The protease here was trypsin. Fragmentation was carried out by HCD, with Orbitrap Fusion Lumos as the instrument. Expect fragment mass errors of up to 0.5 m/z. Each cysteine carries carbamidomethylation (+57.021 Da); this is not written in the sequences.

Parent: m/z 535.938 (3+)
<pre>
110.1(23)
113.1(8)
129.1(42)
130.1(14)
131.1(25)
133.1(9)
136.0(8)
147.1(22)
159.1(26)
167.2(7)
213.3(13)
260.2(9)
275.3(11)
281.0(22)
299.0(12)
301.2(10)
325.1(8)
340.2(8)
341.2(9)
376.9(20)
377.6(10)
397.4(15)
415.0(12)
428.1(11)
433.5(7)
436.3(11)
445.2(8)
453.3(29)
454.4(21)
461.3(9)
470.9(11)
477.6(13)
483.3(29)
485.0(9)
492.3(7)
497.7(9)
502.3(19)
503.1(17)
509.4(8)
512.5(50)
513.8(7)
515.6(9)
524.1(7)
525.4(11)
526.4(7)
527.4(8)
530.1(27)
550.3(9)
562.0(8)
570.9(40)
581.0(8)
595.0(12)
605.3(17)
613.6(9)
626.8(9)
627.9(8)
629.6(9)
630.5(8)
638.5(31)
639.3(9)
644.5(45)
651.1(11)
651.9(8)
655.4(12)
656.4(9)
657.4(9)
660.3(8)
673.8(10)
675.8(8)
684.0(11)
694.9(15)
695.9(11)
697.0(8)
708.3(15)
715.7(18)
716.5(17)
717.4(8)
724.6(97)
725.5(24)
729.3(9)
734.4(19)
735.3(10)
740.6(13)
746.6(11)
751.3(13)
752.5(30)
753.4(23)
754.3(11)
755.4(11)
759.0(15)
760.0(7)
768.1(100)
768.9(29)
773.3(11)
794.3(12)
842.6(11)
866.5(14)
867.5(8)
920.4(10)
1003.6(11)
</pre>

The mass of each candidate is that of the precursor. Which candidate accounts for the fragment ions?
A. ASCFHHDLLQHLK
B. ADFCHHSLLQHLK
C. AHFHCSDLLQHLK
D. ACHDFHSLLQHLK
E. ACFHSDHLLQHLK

ASCFHHDLLQHLK (A). Number of matched b and y ions: 21 for A, 12 for B, 16 for C, 13 for D and 15 for E.

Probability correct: 0.99
Explained peaks: 147.1 [y1] | 260.2 [y2] | 397.4 [y3] | 525.4 [y4] | 638.5 [y5] | 751.3 [y6] | 866.5 [y7] | 1003.6 [y8] | 502.3 [y8(2+)] | 570.9 [y9(2+)] | 644.5 [y10(2+)] | 724.6 [y11(2+)] | 768.1 [y12(2+)] | 512.5 [y12(3+)] | 159.1 [b2] | 428.1 [b7(2+)] | 485.0 [b8(2+)] | 605.3 [b10(2+)] | 673.8 [b11(2+)] | 129.1 [y1-18] | 530.1 [prec-18(3+)] | 110.1 [imm H] | 639.3 [y5 13C] | 867.5 [y7 13C]